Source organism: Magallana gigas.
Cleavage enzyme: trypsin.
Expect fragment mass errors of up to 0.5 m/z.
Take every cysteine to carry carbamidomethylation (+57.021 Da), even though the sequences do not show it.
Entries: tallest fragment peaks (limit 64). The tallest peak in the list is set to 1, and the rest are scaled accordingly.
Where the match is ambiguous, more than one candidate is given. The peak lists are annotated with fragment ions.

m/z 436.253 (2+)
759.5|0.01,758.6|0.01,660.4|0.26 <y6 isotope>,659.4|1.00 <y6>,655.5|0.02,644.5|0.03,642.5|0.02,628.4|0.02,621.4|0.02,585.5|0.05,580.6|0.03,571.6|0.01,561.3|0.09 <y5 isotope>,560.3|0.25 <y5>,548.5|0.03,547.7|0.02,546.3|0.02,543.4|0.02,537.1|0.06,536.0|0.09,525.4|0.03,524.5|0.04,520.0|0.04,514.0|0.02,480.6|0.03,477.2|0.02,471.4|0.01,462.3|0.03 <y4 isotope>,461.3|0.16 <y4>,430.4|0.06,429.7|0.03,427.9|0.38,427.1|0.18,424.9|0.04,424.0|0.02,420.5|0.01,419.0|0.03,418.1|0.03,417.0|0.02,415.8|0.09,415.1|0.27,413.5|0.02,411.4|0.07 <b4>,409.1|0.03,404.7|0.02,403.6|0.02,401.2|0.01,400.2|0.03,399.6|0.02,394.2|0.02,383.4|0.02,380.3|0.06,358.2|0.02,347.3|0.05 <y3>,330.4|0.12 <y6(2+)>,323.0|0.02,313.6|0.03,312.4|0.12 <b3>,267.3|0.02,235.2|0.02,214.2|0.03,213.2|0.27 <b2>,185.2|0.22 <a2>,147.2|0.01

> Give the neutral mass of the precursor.
It is 870.491 Da, since (m/z − 1.00728) × 2 gives that value.

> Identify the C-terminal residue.
Arginine (R)

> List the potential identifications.
LVVVNGDR
Conf.: high, 99%
Next best: none found

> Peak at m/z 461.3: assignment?
The peak at m/z 461.3 comes from y4, that is, the last 4 residues (NGDR), charge 1+.